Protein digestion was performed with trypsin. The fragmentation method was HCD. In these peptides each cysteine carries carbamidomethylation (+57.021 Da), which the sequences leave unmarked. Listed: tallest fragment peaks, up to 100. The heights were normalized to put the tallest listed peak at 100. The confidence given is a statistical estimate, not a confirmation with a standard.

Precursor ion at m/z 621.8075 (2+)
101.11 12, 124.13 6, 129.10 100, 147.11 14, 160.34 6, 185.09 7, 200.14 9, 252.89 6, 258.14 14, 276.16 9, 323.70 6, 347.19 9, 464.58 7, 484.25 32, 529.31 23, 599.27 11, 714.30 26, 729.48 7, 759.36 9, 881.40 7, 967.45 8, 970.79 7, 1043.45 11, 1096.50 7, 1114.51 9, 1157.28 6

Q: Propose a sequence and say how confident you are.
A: KAGSGKN(+0.98)DHAEK
Assignment confidence: 99%
Competing matches: nothing close

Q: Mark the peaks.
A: 129.10 -> y1-H2O; 484.25 -> y4; 714.30 -> y6; 529.31 -> b6; 258.14 -> y2-H2O; 147.11 -> y1; 101.11 -> a1; 599.27 -> y5; 276.16 -> y2; 1114.51 -> y11; 759.36 -> b8; 200.14 -> b2; 347.19 -> y3; 967.45 -> b10; 1096.50 -> b11

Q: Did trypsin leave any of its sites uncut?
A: Uncut after K1 and K6; total 2.

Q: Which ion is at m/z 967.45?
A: m/z 967.45 is assigned as b10, that is, the first 10 residues (KAGSGKNDHA), charge 1+.

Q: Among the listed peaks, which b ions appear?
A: b2, b6, b8, b10 and b11.